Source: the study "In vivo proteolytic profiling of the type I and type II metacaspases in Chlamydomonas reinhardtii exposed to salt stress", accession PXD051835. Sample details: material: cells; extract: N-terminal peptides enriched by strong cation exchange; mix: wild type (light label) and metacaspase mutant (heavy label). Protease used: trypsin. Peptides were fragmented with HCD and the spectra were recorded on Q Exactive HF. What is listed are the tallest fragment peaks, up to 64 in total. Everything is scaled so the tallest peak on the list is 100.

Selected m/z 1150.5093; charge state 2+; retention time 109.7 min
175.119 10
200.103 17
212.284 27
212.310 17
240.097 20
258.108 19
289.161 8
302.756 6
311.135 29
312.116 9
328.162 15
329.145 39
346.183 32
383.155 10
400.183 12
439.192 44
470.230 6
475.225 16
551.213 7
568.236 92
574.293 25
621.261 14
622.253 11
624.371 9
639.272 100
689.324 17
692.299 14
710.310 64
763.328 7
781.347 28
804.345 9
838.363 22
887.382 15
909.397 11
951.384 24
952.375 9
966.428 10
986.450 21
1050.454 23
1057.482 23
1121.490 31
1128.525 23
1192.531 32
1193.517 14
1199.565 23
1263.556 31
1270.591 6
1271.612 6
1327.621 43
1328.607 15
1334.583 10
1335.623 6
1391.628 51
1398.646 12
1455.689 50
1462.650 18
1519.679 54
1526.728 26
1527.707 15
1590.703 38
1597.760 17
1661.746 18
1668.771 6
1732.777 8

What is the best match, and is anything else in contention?
(-17.03)-QQAQEAAAGAGAAAAVM(+15.99)DDVEGGGR (confident, 99%)

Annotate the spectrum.
639.272 b(6) | 568.236 b(5) | 710.310 b(7) | 1519.679 y(17) | 1391.628 y(15) | 1455.689 y(17)-CH4SO | 439.192 b(4) | 1327.621 y(15)-CH4SO | 329.145 AQE internal | 1590.703 y(18) | 1192.531 y(12) | 346.183 y(4) | 1263.556 y(13) | 1121.490 y(11) | 311.135 b(3) | 781.347 b(8) | 574.293 y(6) | 951.384 y(9) | 1128.525 y(12)-CH4SO | 1199.565 y(13)-CH4SO | 1050.454 y(10) | 838.363 b(9) | 986.450 y(22)-H2O 2+ | 240.097 b(2) | 258.108 QE internal | 1661.746 y(19) | 1462.650 y(16) | 689.324 y(7) | 1597.760 y(19)-CH4SO | 200.103 QA internal | 475.225 y(5) | 328.162 QAQ internal | 887.382 y(9)-CH4SO | 621.261 b(6)-H2O | 692.299 b(7)-H2O | 400.183 AQEA internal | 909.397 b(10) | 622.253 b(6)-NH3 | 966.428 b(11) | 1334.583 y(14) | 175.119 y(1) | 804.345 y(8) | 1732.777 y(20) | 289.161 y(3) | 551.213 b(5)-NH3 | 763.328 b(8)-H2O

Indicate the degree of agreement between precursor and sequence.
Calculated m/z 1150.5140 implies an error of -4.1 ppm.